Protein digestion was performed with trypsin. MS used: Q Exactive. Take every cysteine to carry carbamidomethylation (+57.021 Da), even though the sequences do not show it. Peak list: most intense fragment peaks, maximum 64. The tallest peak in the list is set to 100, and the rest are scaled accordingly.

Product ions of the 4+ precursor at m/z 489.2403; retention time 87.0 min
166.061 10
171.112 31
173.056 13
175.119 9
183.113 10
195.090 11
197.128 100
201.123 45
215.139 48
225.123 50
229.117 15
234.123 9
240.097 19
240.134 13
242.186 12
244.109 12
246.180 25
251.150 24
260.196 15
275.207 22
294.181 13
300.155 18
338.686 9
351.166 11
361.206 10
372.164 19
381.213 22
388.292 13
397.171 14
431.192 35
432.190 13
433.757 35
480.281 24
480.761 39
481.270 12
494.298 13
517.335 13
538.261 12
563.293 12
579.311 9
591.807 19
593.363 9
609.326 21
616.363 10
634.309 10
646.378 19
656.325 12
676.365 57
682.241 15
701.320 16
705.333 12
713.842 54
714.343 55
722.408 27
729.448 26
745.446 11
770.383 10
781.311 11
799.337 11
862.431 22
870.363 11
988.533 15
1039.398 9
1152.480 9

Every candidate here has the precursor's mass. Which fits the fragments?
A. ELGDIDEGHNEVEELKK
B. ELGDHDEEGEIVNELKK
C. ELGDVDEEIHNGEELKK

Choose A, ELGDIDEGHNEVEELKK. Totals of matched b and y ions: 12 for A, 5 for B and 6 for C.

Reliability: 99%
Assignments: 215.139 a2; 225.123 b2-H2O; 275.207 y2; 300.155 b3; 388.292 y3; 397.171 b4-H2O; 517.335 y4; 563.293 y9^2+; 591.807 y10^2+; 646.378 y5; 656.325 y11^2+; 705.333 y12-NH3^2+; 713.842 y12^2+; 714.343 y12^2+ isotope; 745.446 y6; 770.383 y13^2+; 988.533 y8
Probable co-eluting peptide: LGEPAFDVK/2 at m/z 488.26, with 171.112 b2; 246.180 y2; 361.206 y3; 579.311 y5; 676.365 y6; 862.431 y8